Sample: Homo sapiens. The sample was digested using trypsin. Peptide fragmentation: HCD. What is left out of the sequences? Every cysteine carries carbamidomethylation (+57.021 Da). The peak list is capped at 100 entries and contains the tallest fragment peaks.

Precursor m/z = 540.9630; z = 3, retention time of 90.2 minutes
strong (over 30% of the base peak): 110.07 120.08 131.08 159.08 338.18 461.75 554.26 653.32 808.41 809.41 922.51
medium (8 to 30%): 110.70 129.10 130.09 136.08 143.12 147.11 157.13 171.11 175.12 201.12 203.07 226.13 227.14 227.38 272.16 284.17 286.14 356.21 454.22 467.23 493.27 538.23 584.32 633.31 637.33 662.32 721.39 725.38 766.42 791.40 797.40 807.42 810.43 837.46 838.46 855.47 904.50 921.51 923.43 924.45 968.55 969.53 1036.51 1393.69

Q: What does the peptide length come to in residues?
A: 14 residues.

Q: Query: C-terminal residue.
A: Arginine, R.

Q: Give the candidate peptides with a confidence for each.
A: FLSHVISALVSEYR, 0.99

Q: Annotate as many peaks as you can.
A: 110.07 -> Imm-H; 120.08 -> Imm-F; 136.08 -> Imm-Y; 175.12 -> y1; 272.16 -> int ISA; 338.18 -> y2; 467.23 -> y3; 554.26 -> y4; 584.32 -> b5; 653.32 -> y5; 766.42 -> y6; 837.46 -> y7; 855.47 -> b8; 968.55 -> b9